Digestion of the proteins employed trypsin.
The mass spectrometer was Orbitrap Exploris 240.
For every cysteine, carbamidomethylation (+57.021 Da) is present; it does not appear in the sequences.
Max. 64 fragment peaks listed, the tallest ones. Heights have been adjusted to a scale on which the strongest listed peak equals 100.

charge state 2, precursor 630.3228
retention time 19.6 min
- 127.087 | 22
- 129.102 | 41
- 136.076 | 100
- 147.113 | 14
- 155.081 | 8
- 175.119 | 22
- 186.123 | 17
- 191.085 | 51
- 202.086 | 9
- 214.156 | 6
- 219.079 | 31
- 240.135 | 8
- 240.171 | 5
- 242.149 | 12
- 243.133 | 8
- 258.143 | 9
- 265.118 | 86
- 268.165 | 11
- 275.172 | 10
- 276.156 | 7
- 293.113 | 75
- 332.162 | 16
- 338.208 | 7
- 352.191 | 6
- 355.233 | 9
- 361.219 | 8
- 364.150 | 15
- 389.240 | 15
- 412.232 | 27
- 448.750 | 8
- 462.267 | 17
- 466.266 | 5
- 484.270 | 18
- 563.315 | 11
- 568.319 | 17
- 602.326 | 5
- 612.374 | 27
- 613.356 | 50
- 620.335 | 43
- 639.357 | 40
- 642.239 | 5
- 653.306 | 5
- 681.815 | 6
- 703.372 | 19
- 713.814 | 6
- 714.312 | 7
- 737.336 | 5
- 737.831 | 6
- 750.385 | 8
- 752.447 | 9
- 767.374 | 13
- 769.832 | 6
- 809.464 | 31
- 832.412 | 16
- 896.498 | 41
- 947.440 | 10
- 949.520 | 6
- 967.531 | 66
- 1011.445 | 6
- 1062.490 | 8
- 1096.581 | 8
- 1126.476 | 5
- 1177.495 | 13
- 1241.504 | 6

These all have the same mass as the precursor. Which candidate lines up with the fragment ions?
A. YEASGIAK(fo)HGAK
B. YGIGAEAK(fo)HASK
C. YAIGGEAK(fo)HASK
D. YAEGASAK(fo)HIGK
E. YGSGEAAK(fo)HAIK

A fits best. Tally of matched b and y ions: 14 for A, 2 for B, 2 for C, 5 for D and 2 for E.

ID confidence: good
Annotated peaks: y1-H2O+ = 129.102 | imm Y = 136.076 | y1+ = 147.113 | int. GIA = 242.149 | y3-NH3+ = 258.143 | a2+ = 265.118 | y3+ = 275.172 | b2+ = 293.113 | b3+ = 364.150 | y4+ = 412.232 | y9++ = 448.750 | y10++ = 484.270 | y5+ = 568.319 | y6+ = 639.357 | y7+ = 752.447 | y8+ = 809.464 | y9+ = 896.498 | y10-H2O+ = 949.520 | y10+ = 967.531 | y11+ = 1096.581